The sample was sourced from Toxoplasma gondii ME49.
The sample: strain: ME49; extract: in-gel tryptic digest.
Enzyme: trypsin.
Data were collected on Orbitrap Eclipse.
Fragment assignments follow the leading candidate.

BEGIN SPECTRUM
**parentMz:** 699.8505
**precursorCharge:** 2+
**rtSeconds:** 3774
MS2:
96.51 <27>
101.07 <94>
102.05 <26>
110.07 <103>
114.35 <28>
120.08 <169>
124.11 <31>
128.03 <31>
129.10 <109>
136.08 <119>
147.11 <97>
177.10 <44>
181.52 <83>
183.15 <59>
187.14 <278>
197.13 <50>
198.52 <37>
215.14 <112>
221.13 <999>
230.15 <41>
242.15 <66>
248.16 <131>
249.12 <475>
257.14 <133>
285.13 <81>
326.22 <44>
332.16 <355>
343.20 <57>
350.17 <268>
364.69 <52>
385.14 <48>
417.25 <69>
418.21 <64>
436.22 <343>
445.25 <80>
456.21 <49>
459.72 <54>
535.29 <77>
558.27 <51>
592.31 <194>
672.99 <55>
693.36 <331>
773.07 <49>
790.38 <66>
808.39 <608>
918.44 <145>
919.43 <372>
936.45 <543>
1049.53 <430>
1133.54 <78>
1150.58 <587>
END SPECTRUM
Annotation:
mz,ion
221.13,a2
808.39,y8
1150.58,y11
936.45,y9
249.12,b2
1049.53,y10
919.43,y9-NH3
332.16,b3-H2O
436.22,y4
693.36,y7
187.14,int. TL-CO
350.17,b3
592.31,y6
120.08,Imm-F
918.44,y9-H2O
248.16,y2
215.14,int. TL
129.10,y1-H2O
147.11,y1
101.07,Imm-Q
445.25,b4-H2O
535.29,y5
242.15,int. LQ
418.21,y4-H2O
343.20,int. TLQ
459.72,y9-H2O²⁺
197.13,int. TL-H2O
230.15,y2-H2O
Ranked matches:
1. TFTLQDTGVGMTK: 0.99
Modifications: none; Formula: C60H99N15O21S; Precursor error: +0.3 ppm; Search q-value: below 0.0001; Protein match: Heat shock protein 75, putative (TGME49_292920, A0A125YFW3); Location: 232-244; Neutral mass: 1397.686 Da; Order not fixed by the main ion series: T1-F2, G10-M11